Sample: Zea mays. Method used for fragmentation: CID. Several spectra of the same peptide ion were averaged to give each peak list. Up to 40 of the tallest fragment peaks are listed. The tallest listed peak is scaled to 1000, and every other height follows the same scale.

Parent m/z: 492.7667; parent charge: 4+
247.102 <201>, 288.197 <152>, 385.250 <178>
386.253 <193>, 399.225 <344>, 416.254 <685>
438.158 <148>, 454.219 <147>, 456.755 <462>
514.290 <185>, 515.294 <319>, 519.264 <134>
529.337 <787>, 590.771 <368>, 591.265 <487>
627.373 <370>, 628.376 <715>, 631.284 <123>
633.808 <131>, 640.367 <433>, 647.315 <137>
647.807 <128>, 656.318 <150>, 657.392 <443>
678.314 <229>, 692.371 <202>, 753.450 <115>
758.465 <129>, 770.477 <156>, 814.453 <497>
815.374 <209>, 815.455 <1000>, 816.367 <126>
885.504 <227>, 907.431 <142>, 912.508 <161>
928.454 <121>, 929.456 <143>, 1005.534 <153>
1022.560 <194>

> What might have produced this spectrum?
  QYYLQHIHDLQLQIR - very strong, 99%

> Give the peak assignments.
288.197 y_2, 416.254 y_3, 529.337 y_4, 657.392 y_5, 770.477 y_6, 885.504 y_7, 1022.560 y_8, 656.318 b_10 2+, 399.225 y_3-NH3, 640.367 y_5-NH3, 753.450 y_6-NH3, 1005.534 y_8-NH3, 692.371 y_11-NH3 2+, 438.158 b_3-NH3, 678.314 b_5-H2O, 815.374 b_6-H2O, 928.454 b_7-H2O, 590.771 b_9-H2O 2+, 591.265 b_9-NH3 2+, 647.315 b_10-H2O 2+, 647.807 b_10-NH3 2+, 816.367 b_6-H2O isotope, 929.456 b_7-H2O isotope

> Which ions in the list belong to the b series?
b10.

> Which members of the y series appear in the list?
y2, y3, y4, y5, y6, y7 and y8.

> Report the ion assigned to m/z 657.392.
Assignment for m/z 657.392: y_5, i.e. the last 5 residues (QLQIR), charge 1+.